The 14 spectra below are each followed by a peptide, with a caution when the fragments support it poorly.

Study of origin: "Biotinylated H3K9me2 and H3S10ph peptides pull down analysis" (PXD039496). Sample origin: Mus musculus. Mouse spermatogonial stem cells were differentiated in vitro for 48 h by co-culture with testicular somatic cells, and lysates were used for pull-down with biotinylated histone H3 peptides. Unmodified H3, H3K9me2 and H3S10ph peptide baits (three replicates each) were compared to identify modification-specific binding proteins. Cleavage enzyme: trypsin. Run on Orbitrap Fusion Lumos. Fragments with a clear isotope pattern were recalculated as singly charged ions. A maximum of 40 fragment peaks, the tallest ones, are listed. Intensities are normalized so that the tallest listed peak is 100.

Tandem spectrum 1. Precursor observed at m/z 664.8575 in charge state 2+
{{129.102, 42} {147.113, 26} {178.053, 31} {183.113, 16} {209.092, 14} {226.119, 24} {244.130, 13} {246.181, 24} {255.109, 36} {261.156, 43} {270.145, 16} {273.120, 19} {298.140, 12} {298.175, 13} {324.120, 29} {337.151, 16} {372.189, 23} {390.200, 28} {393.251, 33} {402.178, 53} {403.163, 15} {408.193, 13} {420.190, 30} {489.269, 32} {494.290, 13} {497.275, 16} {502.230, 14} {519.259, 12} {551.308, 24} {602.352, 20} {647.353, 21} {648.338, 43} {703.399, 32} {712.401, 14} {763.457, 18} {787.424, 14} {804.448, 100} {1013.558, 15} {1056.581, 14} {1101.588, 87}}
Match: AGVN[-17.0265]TVTTLVENK, probability 0.70
Neutral mass: 1327.700 Da
Peak assignments: 147.113 [y1 +K], 261.156 [y2 +N], 390.200 [y3 +E], 489.269 [y4 +V], 602.352 [y5 +L], 703.399 [y6 +T], 804.448 [y7 +T], 1101.588 [y10 +N[-17.0265]TV], 129.102 [y1-H2O], 244.130 [y2-NH3], 372.189 [y3-H2O], 787.424 [y7-NH3], 408.193 [b5-H2O], 298.140 [internal-VN[-17.0265]T]

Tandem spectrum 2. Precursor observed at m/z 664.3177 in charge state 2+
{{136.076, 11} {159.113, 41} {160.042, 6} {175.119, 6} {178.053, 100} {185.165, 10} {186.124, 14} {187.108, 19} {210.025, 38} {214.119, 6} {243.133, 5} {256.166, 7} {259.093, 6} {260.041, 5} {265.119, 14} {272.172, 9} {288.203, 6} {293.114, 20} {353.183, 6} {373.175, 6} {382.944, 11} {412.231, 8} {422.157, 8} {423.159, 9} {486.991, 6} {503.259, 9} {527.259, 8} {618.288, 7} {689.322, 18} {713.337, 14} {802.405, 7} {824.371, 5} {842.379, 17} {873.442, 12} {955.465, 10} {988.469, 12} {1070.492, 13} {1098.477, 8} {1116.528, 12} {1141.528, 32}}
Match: SVADLEWDAGHK, probability 0.99
Neutral mass: 1326.621 Da
Peak assignments: 412.231 [y4], 527.259 [y5 +D], 713.337 [y6 +W], 842.379 [y7 +E], 955.465 [y8 +L], 1070.492 [y9 +D], 1141.528 [y10 +A], 187.108 [b2 +SV], 373.175 [b4 +AD], 824.371 [y7-H2O], 159.113 [a2]

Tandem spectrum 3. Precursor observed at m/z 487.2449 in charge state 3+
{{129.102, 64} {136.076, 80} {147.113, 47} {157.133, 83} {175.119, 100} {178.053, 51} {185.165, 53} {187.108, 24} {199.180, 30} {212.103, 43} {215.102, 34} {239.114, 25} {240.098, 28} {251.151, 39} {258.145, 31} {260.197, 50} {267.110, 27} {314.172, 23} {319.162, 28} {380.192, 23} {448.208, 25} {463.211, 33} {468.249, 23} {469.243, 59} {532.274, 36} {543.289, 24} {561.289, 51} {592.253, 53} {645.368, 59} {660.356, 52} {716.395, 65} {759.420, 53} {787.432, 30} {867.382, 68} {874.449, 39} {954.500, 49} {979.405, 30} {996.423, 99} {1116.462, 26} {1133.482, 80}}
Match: VIIHEFQEQC[+57.0215]R at M+1, probability 0.99
Neutral mass: 1458.713 Da (M+1 peak)
Peak assignments: 175.119 [y1 +R], 463.211 [y3 +QC[+57.0215]], 592.253 [y4 +E], 867.382 [y6 +FQ], 996.423 [y7 +E], 1133.482 [y8 +H], 979.405 [y7-NH3], 1116.462 [y8-NH3], 185.165 [a2], 380.192 [internal-IHE]

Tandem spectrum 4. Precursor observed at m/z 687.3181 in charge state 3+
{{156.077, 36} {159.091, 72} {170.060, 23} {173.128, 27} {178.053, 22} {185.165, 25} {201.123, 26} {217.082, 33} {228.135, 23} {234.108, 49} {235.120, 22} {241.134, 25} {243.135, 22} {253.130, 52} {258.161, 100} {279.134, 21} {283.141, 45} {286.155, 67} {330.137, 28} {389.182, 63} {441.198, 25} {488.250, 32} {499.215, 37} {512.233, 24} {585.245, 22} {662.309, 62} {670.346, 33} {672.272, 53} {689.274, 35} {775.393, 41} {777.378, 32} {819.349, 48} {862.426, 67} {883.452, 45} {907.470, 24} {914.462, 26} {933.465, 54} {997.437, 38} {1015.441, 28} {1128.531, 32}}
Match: KDSEDNPQTLLFSATC[+57.0215]PH, probability 0.90
Neutral mass: 2058.932 Da
Peak assignments: 156.077 [y1 +H], 253.130 [y2 +P], 585.245 [y5 +ATC[+57.0215]], 672.272 [y6 +S], 819.349 [y7 +F], 689.274 [b6], 1015.441 [b9 +PQT], 1128.531 [b10 +L], 235.120 [y2-H2O], 997.437 [b9-H2O], 499.215 [b9-H2O^2+]

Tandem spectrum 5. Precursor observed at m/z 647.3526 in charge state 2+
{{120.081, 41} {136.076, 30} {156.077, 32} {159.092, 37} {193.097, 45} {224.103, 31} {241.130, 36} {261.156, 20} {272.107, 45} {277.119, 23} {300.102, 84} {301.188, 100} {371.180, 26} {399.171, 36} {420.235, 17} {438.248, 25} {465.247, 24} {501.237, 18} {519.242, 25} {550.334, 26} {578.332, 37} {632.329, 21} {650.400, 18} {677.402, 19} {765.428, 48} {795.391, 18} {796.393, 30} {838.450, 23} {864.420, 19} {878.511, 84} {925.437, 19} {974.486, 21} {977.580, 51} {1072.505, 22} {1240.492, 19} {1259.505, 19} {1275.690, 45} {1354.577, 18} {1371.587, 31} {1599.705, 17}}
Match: QM[+57.0215]VIDVLHPGK, probability 0.55; else [+57.0215]-QMVIDVLHPGK, probability 0.10
Neutral mass: 1292.691 Da
Peak assignments, taking the likeliest candidate: 301.188 [y3 +PGK], 438.248 [y4 +H], 650.400 [y6 +VL], 765.428 [y7 +D], 878.511 [y8 +I], 977.580 [y9 +V], 420.235 [y4-H2O], 300.102 [b2-NH3], 399.171 [b3-NH3], 838.450 [b7-H2O], 465.247 [internal-DVLH]

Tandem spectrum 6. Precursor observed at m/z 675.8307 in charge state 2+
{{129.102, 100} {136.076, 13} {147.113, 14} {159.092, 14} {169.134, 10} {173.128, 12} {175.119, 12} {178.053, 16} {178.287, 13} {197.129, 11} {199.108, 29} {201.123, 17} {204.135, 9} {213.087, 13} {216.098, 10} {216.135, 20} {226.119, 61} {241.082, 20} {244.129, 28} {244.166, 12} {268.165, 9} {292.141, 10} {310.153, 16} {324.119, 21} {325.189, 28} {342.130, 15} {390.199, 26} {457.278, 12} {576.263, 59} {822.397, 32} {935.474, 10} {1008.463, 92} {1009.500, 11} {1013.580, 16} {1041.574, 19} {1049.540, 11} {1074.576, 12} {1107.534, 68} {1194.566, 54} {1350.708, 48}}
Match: [+57.0215]-VSVGEFVGEGEGK, probability 0.80
Neutral mass: 1349.647 Da
Peak assignments: 147.113 [y1 +K], 204.135 [y2 +G], 390.199 [y4 +GE], 576.263 [y6 +GE], 822.397 [y8 +FV], 1008.463 [y10 +GE], 1107.534 [y11 +V], 1194.566 [y12 +S], 244.129 [b2 +[+57.0215]-VS], 226.119 [b2-H2O], 325.189 [b3-H2O], 129.102 [a1], 216.135 [a2]

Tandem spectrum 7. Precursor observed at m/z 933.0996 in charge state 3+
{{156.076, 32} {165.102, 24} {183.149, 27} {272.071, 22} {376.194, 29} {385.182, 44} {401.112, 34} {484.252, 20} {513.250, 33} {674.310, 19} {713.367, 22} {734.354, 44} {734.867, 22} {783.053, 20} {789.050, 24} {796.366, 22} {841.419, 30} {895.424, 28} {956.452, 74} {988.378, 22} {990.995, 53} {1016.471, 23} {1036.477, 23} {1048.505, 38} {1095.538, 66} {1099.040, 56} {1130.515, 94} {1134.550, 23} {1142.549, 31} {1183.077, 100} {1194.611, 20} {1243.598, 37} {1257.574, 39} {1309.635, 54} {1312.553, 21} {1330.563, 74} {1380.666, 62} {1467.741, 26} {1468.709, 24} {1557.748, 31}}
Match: C[+57.0215]Q[-17.0265]EYSSLHLTQPLDSVDQTVHNSR, probability 0.40
Neutral mass: 2796.277 Da
Peak assignments: 376.194 [y3 +NSR], 513.250 [y4 +H], 713.367 [y6 +TV], 841.419 [y7 +Q], 956.452 [y8 +D], 1142.549 [y10 +SV], 1257.574 [y11 +D], 734.354 [y13^2+ +PL], 272.071 [b2 +C[+57.0215]Q[-17.0265]], 401.112 [b3 +E], 988.378 [b8], 1330.563 [b11 +LTQ], 1312.553 [b11-H2O]

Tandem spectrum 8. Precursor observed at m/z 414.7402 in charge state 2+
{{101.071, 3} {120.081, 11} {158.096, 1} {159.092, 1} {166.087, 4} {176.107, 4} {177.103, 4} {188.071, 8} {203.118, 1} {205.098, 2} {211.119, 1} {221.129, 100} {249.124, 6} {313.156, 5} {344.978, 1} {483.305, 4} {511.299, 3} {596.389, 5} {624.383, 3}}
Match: ARPSVLW, probability 0.45
Neutral mass: 827.466 Da
Peak assignments: 205.098 [y1 +W], 511.299 [b5], 624.383 [b6 +L], 211.119 [b2-NH3], 483.305 [a5], 596.389 [a6], 159.092 [Imm-W]

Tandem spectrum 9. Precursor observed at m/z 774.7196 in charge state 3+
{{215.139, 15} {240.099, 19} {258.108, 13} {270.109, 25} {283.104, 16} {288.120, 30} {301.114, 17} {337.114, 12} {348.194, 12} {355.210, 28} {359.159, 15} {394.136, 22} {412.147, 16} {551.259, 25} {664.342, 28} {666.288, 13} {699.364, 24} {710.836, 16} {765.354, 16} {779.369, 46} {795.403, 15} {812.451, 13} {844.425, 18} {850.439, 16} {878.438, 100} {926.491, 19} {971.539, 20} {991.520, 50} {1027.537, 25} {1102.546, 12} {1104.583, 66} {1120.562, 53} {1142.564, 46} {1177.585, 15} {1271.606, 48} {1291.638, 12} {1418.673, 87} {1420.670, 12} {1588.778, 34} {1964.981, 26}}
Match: ASEAYLVGLFEDTNLC[+57.0215]AIHAK, probability 0.99
Neutral mass: 2321.137 Da
Peak assignments: 355.210 [y3 +HAK], 699.364 [y6 +C[+57.0215]AI], 812.451 [y7 +L], 926.491 [y8 +N], 1027.537 [y9 +T], 1142.564 [y10 +D], 1271.606 [y11 +E], 1418.673 [y12 +F], 1588.778 [y14 +GL], 844.425 [y15^2+ +V], 288.120 [b3 +ASE], 359.159 [b4 +A], 270.109 [b3-H2O], 348.194 [internal-AYL]

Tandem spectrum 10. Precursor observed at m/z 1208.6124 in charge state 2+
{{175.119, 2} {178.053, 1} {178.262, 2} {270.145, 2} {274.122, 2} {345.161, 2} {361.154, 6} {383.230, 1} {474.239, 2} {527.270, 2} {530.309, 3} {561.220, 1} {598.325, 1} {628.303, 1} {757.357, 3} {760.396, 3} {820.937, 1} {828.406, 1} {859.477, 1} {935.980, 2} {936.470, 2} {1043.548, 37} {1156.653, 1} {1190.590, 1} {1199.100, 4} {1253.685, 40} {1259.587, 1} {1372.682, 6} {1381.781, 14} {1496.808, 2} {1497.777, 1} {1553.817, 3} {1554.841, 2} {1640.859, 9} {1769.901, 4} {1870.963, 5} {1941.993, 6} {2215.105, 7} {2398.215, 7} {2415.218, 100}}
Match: SIC[+57.0215]LATESGDKPIPSVTENIQR at M+1, probability 0.99
Neutral mass: 2415.210 Da (M+1 peak)
Peak assignments: 175.119 [y1 +R], 530.309 [y4 +NIQ], 760.396 [y6 +TE], 1043.548 [y9 +PSV], 1253.685 [y11 +PI], 1381.781 [y12 +K], 1496.808 [y13 +D], 1553.817 [y14 +G], 1640.859 [y15 +S], 820.937 [y15^2+], 1769.901 [y16 +E], 1870.963 [y17 +T], 935.980 [y17^2+], 1941.993 [y18 +A], 2215.105 [y20 +C[+57.0215]L], 361.154 [b3 +SIC[+57.0215]], 474.239 [b4 +L], 1259.587 [b12], 1372.682 [b13 +I], 527.270 [b5-H2O], 757.357 [b7-H2O], 1199.100 [parent-H2O^2+], 2415.218 [parent], 274.122 [internal-IC[+57.0215]], 345.161 [internal-C[+57.0215]LA]

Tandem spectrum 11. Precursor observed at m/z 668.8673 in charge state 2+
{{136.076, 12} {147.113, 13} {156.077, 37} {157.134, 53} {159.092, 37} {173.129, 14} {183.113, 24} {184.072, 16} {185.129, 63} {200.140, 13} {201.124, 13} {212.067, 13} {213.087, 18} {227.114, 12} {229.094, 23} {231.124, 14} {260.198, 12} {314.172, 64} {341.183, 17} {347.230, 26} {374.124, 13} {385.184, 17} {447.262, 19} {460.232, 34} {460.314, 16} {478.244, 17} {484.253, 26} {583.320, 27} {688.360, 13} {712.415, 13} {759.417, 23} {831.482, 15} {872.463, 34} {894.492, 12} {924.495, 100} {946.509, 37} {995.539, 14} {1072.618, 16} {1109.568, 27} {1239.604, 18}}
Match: ALEVPDKHPLAF, probability 0.75
Neutral mass: 1335.720 Da
Peak assignments: 447.262 [y4], 712.415 [y6 +KH], 924.495 [y8 +PD], 185.129 [b2 +AL], 314.172 [b3 +E], 872.463 [b8-H2O], 157.134 [a2], 341.183 [internal-PDK], 478.244 [internal-PDKH]

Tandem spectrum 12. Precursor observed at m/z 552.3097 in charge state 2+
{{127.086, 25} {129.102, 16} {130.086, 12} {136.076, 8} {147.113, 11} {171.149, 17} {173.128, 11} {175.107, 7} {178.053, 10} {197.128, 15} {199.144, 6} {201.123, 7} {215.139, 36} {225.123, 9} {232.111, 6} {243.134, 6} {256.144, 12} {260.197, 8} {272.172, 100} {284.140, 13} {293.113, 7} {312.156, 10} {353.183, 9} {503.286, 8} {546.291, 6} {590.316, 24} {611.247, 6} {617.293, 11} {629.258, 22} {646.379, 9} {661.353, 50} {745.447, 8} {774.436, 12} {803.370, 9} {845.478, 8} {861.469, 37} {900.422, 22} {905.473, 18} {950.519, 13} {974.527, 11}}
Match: VVC[+57.0215]VEGIVTK, probability 0.85
Neutral mass: 1102.605 Da
Peak assignments: 147.113 [y1 +K], 646.379 [y6], 745.447 [y7 +V], 905.473 [y8 +C[+57.0215]], 199.144 [b2 +VV], 129.102 [y1-H2O], 130.086 [y1-NH3], 171.149 [a2]

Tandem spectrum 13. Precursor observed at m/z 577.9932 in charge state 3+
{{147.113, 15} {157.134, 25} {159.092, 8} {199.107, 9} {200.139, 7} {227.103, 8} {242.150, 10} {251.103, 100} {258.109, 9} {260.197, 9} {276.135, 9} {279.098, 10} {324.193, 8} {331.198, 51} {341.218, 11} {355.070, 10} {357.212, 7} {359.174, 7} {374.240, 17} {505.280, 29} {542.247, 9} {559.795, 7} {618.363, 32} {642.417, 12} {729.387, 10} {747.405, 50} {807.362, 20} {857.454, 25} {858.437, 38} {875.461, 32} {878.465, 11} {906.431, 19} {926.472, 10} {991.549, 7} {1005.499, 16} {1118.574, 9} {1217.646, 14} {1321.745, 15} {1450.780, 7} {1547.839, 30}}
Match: AIPESLDQHVVLVPSK, probability 0.80
Neutral mass: 1730.958 Da
Peak assignments: 147.113 [y1 +K], 331.198 [y3 +PS], 642.417 [y6 +VLV], 1321.745 [y12], 1450.780 [y13 +E], 1547.839 [y14 +P], 157.134 [a2], 542.247 [internal-PESLD]

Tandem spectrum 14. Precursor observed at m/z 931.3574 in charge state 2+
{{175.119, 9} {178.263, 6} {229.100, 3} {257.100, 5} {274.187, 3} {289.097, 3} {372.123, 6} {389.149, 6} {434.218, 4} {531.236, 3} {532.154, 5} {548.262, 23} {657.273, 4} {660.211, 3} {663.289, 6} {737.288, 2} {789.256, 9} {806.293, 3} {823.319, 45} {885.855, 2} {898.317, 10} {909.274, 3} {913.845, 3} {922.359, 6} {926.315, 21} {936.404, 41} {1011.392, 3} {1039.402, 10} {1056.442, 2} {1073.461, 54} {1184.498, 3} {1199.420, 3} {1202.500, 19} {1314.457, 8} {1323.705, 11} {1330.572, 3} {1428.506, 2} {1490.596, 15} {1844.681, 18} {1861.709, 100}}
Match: C[+39.9949]LDC[+57.0215]QEHLC[+57.0215]DNC[+57.0215]VR, probability 0.75
Neutral mass: 1860.700 Da
Peak assignments: 175.119 [y1 +R], 274.187 [y2 +V], 434.218 [y3 +C[+57.0215]], 548.262 [y4 +N], 663.289 [y5 +D], 823.319 [y6 +C[+57.0215]], 936.404 [y7 +L], 1073.461 [y8 +H], 1202.500 [y9 +E], 1330.572 [y10 +Q], 1490.596 [y11 +C[+57.0215]], 372.123 [b3 +C[+39.9949]LD], 532.154 [b4 +C[+57.0215]], 660.211 [b5 +Q], 789.256 [b6 +E], 926.315 [b7 +H], 1039.402 [b8 +L], 1199.420 [b9 +C[+57.0215]], 1314.457 [b10 +D], 1428.506 [b11 +N], 531.236 [y4-NH3], 806.293 [y6-NH3], 1056.442 [y8-NH3], 1184.498 [y9-H2O], 657.273 [y10-NH3^2+], 737.288 [y11-NH3^2+], 229.100 [a2], 898.317 [a7], 922.359 [parent-H2O^2+], 1861.709 [parent], 289.097 [internal-C[+57.0215]Q], 389.149 [internal-LDC[+57.0215]]